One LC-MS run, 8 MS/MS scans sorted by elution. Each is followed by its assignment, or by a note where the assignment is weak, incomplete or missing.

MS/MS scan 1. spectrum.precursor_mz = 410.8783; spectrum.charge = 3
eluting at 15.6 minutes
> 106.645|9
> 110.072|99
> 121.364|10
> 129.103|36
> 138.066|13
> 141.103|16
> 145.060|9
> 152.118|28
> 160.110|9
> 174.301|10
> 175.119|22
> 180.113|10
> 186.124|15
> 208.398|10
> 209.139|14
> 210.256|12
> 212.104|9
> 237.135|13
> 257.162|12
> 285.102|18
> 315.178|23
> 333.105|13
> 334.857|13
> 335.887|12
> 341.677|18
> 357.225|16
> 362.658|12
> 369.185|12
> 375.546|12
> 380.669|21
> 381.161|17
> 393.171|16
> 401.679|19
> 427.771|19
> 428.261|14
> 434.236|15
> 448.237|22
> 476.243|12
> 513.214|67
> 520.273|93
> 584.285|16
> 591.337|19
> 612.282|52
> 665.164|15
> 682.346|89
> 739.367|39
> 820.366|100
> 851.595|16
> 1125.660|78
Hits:
1. HM(+15.99)LDVVSGTQK: 0.35
Assigned peaks: {"imm(H)": 110.072, "y1-H2O": 129.103, "y2-H2O": 257.162, "b2": 285.102, "b4": 513.214, "y5": 520.273, "a5": 584.285, "b5": 612.282}

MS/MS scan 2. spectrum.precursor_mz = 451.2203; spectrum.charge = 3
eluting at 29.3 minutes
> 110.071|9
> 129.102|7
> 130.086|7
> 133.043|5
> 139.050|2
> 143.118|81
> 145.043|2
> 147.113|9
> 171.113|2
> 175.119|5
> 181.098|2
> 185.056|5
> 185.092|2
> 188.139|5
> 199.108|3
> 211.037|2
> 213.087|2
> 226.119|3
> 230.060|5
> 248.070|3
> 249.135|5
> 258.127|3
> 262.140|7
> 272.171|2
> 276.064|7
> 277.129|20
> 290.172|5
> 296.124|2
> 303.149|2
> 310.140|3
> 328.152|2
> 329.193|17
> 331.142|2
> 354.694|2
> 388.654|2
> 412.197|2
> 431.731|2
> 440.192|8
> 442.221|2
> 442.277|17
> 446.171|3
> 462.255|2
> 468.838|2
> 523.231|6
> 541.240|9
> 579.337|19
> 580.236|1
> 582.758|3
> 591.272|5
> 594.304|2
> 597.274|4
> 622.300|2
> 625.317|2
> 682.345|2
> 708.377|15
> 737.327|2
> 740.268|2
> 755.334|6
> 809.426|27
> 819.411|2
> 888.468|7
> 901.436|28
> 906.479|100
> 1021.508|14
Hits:
1. (+57.02)-LC(+57.02)DPTEHLGPR: 0.85
Modifications: carbamidomethylation on the N-terminus and carbamidomethylation on C2; Theoretical neutral mass: 1350.6350 Da; Explained intensity: 68%; Backbone bonds with an ion: 10 of 10
Assigned peaks: {"imm(H)": 110.071, "imm(C(cam))": 133.043, "a1": 143.118, "b1": 171.113, "y1": 175.119, "internal PT-H2O": 181.098, "internal DP-CO": 185.092, "internal PT": 199.108, "internal DP": 213.087, "internal C(+57.02)D-CO": 248.070, "y2": 272.171, "internal C(+57.02)D": 276.064, "y5++": 290.172, "a2": 303.149, "internal PTE-H2O": 310.140, "internal PTE": 328.152, "y3": 329.193, "b2": 331.142, "y6++": 354.694, "y4": 442.277, "b3": 446.171, "y5": 579.337, "y10-NH3++": 582.758, "y10++": 591.272, "y6": 708.377, "y7": 809.426, "y8-H2O": 888.468, "y8": 906.479, "y9": 1021.508}

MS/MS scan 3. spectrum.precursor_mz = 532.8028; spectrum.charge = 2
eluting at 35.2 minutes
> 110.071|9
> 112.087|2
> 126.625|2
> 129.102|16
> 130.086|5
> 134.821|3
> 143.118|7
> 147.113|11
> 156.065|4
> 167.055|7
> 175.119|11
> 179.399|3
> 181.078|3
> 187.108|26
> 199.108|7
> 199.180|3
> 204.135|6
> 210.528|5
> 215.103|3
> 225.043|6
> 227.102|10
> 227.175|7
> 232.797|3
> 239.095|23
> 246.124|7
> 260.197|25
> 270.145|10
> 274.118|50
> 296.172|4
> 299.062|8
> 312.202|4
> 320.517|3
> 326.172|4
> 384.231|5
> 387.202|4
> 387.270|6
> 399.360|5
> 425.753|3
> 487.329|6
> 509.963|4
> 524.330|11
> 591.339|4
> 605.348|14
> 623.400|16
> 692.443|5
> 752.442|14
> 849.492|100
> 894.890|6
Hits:
1. DVPEVHVIR via the M+1 peak: 0.99
Modifications: none; Theoretical neutral mass: 1062.5822 Da; Explained intensity: 45%; Backbone bonds with an ion: 6 of 8
Assigned peaks: {"imm(H)": 110.071, "imm(R-NH3)": 112.087, "y1": 175.119, "a2": 187.108, "internal PE-CO": 199.108, "b2": 215.103, "internal PE": 227.102, "y5++": 312.202, "internal VPE": 326.172, "y3": 387.270, "y4": 524.330, "y5": 623.400, "y6": 752.442, "y7": 849.492}

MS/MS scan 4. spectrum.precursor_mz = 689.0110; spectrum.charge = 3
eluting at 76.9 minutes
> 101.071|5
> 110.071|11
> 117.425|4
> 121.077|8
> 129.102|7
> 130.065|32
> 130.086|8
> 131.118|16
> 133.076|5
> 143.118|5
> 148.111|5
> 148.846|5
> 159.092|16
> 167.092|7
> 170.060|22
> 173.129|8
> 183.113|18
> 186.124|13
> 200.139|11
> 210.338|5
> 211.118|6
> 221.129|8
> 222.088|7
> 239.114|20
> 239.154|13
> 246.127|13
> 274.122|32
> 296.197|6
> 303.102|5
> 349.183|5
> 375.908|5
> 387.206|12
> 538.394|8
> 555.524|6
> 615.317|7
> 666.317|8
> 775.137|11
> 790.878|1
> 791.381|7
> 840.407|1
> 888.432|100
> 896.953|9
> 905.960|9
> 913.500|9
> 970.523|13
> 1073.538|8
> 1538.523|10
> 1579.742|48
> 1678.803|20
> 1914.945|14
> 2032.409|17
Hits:
1. IC(+57.02)LVTFEEK(+57.02)PWQQSSR: 0.60
2. IC(+57.02)LVTFEE(+57.02)KPWQQSSR: 0.05
3. IC(+57.02)LVTFE(+57.02)EKPWQQSSR: 0.05
Assigned peaks, assuming the first: {"imm(Q)": 101.071, "imm(W)": 159.092, "a2": 246.127, "b2": 274.122, "y3": 349.183, "b3": 387.206, "y10++": 666.317, "y6": 791.381, "y7": 888.432, "y8": 1073.538, "y12": 1579.742, "y13": 1678.803}

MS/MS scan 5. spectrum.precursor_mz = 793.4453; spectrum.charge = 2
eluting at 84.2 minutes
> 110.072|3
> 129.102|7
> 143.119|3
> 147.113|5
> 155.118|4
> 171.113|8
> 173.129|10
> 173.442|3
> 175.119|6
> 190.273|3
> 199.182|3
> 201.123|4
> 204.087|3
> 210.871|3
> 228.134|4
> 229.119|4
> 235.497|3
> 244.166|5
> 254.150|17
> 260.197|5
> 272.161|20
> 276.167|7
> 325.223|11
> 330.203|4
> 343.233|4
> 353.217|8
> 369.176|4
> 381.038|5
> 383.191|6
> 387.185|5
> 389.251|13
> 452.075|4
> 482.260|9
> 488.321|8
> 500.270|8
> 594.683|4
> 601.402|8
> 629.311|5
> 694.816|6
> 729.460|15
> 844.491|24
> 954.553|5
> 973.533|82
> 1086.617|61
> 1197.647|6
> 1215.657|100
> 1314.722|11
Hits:
1. LGTVEIEDQIVITR: 0.75
Assigned peaks: {"a2": 143.119, "b2": 171.113, "internal TV-CO": 173.129, "y1": 175.119, "internal TV": 201.123, "internal VE": 229.119, "a3": 244.166, "b3-H2O": 254.150, "b3": 272.161, "y2": 276.167, "b4-H2O": 353.217, "internal GTVE": 387.185, "y3": 389.251, "b5-H2O": 482.260, "y4": 488.321, "b5": 500.270, "y5": 601.402, "y6": 729.460, "y7": 844.491, "y8": 973.533, "y9": 1086.617, "b11": 1197.647, "y10": 1215.657, "y11": 1314.722}

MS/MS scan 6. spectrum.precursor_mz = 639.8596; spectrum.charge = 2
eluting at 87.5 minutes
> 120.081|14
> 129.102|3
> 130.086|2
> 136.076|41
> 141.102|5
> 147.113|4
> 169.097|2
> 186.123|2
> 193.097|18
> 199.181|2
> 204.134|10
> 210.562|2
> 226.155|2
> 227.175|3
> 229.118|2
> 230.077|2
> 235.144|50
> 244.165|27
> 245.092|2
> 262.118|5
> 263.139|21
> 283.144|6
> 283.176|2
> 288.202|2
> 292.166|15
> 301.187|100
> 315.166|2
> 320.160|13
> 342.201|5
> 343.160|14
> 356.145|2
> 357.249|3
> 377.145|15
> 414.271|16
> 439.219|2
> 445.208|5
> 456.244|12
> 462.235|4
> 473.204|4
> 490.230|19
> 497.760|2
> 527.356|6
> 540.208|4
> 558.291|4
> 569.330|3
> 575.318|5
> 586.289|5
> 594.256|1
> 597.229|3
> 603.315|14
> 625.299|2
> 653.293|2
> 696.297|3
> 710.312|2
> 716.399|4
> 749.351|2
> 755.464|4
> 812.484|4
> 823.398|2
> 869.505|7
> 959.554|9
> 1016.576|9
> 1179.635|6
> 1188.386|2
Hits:
1. VYFNDIIIPK(+57.02): 0.45
2. VYFND(+57.02)IIIPK: 0.10
Assigned peaks, assuming the first: {"imm(F)": 120.081, "imm(Y)": 136.076, "y1-H2O": 186.123, "internal II-CO": 199.181, "y1": 204.134, "internal II": 227.175, "internal DI": 229.118, "internal ND": 230.077, "a2": 235.144, "internal FN": 262.118, "b2": 263.139, "y2-H2O": 283.176, "y2": 301.187, "internal DII": 342.201, "internal NDI": 343.160, "internal FND": 377.145, "y3": 414.271, "internal NDII": 456.244, "internal FNDI": 490.230, "y4": 527.356, "internal YFND": 540.208, "y6": 755.464, "y7": 869.505, "y8": 1016.576, "y9": 1179.635}

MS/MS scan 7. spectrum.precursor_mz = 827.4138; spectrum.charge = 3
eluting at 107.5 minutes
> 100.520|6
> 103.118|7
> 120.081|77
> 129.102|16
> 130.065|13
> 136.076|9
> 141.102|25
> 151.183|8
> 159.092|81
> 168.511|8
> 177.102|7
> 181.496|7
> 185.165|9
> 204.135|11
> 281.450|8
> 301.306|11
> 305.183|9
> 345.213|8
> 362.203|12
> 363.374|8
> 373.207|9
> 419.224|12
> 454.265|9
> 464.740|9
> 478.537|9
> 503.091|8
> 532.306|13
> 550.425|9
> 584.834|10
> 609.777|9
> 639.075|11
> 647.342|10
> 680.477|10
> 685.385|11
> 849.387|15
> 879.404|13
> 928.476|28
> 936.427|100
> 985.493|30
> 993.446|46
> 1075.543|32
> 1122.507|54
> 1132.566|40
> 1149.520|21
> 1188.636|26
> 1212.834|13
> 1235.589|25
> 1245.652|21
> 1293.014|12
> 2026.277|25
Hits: unidentified

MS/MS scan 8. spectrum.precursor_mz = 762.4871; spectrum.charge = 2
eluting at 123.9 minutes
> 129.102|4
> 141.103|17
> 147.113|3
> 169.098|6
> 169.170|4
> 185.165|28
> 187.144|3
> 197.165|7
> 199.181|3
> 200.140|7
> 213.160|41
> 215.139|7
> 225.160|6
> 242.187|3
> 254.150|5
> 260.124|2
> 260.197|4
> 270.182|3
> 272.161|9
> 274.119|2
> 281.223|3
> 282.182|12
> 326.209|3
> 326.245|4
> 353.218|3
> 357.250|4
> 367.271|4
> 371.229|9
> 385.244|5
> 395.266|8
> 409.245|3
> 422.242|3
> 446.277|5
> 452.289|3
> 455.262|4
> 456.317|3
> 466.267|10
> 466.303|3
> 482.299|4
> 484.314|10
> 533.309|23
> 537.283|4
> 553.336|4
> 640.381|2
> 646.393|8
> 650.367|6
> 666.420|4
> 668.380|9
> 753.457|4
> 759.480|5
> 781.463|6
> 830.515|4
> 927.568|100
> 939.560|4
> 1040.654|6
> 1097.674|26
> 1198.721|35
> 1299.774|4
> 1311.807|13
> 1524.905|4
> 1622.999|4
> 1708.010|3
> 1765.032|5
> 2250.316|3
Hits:
1. VLLTGLPALISWIK: 0.75
Assigned peaks: {"y1-H2O": 129.102, "internal PA-CO": 141.103, "y1": 147.113, "internal PA": 169.098, "a2": 185.165, "internal LT-CO": 187.144, "b2": 213.160, "internal LT": 215.139, "y2-H2O": 242.187, "internal LTG-H2O": 254.150, "y2": 260.197, "internal LTG": 272.161, "internal SW": 274.119, "internal LPA": 282.182, "b3": 326.245, "internal LLTG": 385.244, "internal LPAL": 395.266, "y3": 446.277, "a5": 456.317, "b5-H2O": 466.303, "internal PALIS": 482.299, "b5": 484.314, "y4": 533.309, "y5": 646.393, "internal PALISW": 668.380, "y6": 759.480, "y7": 830.515, "y8": 927.568, "y9": 1040.654, "y10": 1097.674, "y11": 1198.721, "y12": 1311.807}

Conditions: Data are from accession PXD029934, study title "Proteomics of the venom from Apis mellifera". Sample origin: Apis mellifera. Recorded for this sample: material: crude venom. Enzyme used for proteolysis: trypsin. These spectra were measured on Q Exactive HF-X.